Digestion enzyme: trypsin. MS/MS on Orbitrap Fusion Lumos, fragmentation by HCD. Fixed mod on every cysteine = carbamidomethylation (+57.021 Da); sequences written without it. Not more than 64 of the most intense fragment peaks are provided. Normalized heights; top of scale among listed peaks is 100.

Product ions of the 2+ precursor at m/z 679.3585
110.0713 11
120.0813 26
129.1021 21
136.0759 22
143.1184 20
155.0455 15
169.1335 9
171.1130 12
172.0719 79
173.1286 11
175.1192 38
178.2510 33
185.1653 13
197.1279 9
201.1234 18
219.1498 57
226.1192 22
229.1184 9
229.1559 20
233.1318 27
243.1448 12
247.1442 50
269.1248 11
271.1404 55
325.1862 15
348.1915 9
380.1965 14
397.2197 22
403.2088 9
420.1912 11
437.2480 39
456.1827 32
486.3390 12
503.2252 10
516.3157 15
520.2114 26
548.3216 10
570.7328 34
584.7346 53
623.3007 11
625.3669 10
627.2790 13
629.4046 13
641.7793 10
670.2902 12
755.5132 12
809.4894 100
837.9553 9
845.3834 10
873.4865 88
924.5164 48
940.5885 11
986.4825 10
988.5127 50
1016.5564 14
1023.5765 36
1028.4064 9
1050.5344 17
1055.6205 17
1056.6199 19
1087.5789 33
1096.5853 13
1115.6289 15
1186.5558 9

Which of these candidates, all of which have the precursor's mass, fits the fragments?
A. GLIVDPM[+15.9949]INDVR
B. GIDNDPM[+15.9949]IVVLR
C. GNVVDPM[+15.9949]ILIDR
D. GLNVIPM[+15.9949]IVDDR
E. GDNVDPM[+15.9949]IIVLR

Candidate C.

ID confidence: 99%
Assigned peaks: y1 = 175.1192, y4 = 516.3157, y5 = 629.4046, y7 = 873.4865, y7++ = 437.2480, y8 = 988.5127, y9 = 1087.5789, b2 = 172.0719, b3 = 271.1404, y7-CH4SO = 809.4894, y8-CH4SO = 924.5164, b2-NH3 = 155.0455, a3 = 243.1448